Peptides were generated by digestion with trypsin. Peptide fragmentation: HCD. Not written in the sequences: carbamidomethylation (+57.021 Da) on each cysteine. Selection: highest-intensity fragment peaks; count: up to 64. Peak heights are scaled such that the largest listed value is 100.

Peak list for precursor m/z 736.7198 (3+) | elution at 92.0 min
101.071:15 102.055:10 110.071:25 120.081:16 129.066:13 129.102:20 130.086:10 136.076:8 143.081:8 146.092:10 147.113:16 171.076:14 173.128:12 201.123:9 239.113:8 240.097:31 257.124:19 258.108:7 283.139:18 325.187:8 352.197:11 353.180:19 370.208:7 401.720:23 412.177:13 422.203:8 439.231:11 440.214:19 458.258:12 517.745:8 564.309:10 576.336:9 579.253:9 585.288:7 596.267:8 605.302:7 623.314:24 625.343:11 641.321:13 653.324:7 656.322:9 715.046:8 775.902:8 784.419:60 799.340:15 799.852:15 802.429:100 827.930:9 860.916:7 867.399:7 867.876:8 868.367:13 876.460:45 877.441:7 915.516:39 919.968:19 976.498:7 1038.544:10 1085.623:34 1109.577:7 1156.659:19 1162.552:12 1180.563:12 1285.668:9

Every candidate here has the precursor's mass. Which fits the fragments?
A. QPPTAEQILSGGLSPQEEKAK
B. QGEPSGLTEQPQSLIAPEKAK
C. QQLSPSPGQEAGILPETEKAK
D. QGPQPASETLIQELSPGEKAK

Best fit: C
Counting the matched b and y ions gives 1 for A, 2 for B, 16 for C and 2 for D.

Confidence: 99%
Peak labels: 101.071: a1 | 102.055: imm(E) | 129.066: int. AG | 129.102: y1-H2O | 130.086: y1-NH3 | 147.113: y1 | 201.123: y2-NH3 | 239.113: b2-H2O | 240.097: b2-NH3 | 257.124: b2 | 258.108: int. QE | 283.139: int. PGQ | 352.197: b3-H2O | 353.180: b3-NH3 | 370.208: b3 | 401.720: y7 2+ | 439.231: b4-H2O | 440.214: b4-NH3 | 458.258: y8 2+ | 576.336: y5 | 585.288: int. PETEK | 596.267: int. PSPGQE | 623.314: b6-H2O | 641.321: b6 | 656.322: int. PETEKA | 775.902: y15-NH3 2+ | 784.419: y15 2+ | 802.429: y7 | 827.930: y16 2+ | 876.460: y17 2+ | 915.516: y8 | 919.968: y18 2+ | 1085.623: y10 | 1156.659: y11 | 1162.552: b12-H2O | 1180.563: b12